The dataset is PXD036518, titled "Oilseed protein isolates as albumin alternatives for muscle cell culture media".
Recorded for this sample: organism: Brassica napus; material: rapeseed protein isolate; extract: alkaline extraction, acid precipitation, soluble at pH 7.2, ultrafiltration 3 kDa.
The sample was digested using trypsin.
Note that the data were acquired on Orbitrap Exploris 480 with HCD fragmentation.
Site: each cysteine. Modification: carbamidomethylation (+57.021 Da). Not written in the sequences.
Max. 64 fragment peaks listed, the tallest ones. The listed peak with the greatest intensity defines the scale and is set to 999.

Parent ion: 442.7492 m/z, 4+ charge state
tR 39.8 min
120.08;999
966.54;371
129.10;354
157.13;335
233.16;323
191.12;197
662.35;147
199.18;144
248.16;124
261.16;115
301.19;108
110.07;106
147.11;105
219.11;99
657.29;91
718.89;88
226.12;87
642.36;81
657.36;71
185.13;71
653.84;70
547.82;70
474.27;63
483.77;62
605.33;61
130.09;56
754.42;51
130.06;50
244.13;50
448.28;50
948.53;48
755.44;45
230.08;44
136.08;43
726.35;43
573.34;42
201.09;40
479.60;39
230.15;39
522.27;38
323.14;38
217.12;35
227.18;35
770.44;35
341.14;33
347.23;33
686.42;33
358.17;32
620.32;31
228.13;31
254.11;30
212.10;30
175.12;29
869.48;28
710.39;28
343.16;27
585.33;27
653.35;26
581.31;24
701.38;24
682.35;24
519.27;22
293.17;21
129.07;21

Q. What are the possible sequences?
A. LFALNDKPNLGHTVTK - secure

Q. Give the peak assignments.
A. y1 = 147.11; y2 = 248.16; y3 = 347.23; y4 = 448.28; y5 = 585.33; y5 2+ = 293.17; y6 = 642.36; y7 = 755.44; y8 = 869.48; y9 = 966.54; y9 2+ = 483.77; y10 2+ = 547.82; y11 2+ = 605.33; y12 2+ = 662.35; y13 2+ = 718.89; y13 3+ = 479.60; y14 2+ = 754.42; b2 = 261.16; y1-H2O = 129.10; y1-NH3 = 130.09; y2-H2O = 230.15; y9-H2O = 948.53; y12-H2O 2+ = 653.35; y12-NH3 2+ = 653.84; y13-NH3 2+ = 710.39; a2 = 233.16; int. AL-CO = 157.13; int. AL = 185.13; int. FA-CO = 191.12; int. PN = 212.10; int. FA = 219.11; int. LN = 228.13; int. ND = 230.08; int. DK = 244.13; int. LND = 343.16; int. NDK = 358.17; int. PNLGH = 519.27; int. PNLGHT = 620.32; immonium H = 110.07; immonium F = 120.08

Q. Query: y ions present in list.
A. y1, y2, y3, y4, y5, y6, y7, y8, y9, y10, y11, y12, y13 and y14.

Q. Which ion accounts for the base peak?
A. Ion immonium F is the peak at m/z 120.08: the immonium ion of phenylalanine.

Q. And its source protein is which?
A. BnaCnng03920D protein (BnaCnng03920D, A0A078FAQ7, Brassica napus), residues 126 to 141; it is shared, with other genes numbering 1.

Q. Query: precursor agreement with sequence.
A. Error -0.1 ppm vs. calculated m/z 442.7493.